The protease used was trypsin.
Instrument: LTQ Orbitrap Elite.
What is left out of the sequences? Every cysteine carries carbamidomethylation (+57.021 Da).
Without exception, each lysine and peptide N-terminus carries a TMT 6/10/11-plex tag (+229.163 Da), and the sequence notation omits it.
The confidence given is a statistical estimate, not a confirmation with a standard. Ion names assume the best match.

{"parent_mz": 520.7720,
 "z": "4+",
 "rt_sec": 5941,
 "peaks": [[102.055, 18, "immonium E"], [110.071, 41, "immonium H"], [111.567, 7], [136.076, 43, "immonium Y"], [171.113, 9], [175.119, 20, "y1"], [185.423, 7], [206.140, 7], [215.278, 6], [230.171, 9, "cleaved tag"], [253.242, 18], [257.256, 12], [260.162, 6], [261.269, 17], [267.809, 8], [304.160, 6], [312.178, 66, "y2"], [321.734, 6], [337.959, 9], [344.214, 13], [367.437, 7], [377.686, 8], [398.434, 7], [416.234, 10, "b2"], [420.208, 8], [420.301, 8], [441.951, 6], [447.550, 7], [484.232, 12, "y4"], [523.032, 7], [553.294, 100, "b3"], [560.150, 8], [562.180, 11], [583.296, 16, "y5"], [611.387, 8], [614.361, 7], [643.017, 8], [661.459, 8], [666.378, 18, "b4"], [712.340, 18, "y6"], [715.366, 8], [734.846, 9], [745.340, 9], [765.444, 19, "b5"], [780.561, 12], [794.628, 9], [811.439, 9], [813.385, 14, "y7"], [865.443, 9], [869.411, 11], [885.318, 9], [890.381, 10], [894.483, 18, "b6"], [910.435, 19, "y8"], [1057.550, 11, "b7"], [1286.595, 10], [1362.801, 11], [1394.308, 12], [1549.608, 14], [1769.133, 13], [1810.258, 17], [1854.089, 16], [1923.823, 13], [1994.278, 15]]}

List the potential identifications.
EGHIVEYIPTEVGDHR
Probability correct: 0.99
Alternative assignments: n/a